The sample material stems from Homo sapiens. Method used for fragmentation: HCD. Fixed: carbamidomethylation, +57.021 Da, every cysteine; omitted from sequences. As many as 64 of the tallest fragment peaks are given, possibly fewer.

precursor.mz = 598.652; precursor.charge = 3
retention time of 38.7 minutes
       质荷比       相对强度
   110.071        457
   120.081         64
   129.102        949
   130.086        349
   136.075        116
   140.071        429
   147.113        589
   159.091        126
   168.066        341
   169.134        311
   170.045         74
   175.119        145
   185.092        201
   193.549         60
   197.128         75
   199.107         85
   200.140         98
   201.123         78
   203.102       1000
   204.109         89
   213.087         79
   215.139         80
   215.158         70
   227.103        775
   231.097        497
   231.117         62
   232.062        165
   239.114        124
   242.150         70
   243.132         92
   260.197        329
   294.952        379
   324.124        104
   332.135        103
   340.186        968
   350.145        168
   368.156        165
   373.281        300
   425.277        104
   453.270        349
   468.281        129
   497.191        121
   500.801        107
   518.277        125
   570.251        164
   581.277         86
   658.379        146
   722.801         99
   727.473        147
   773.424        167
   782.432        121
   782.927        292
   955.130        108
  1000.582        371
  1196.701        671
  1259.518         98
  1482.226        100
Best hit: TEETHPVSWKPEIIK (almost certain)
Molecular formula: C82H128N20O25 | Monoisotopic mass: 1792.9359 Da | Matched intensity: 60% | Precursor neutral mass: 1792.934 Da | Order not shown by the fragments: T1-E2, E3-H5, P6-V7, S8-W9, K10-E12
Explained peaks: 203.102 [a2], 340.186 [internal-PEI], 129.102 [y1-H2O], 1196.701 [y10], 147.113 [y1], 231.097 [b2], 110.071 [imm H], 1000.582 [y8], 453.270 [internal-PEII], 130.086 [y1-NH3], 260.197 [y2], 373.281 [y3], 350.145 [internal-ETH-H2O], 773.424 [y13-H2O++], 368.156 [internal-ETH], 727.473 [y6], 658.379 [y11-H2O++], 468.281 [internal-KPEI], 159.091 [imm W], 782.432 [y13++], 500.801 [y8++], 213.087 [b2-H2O]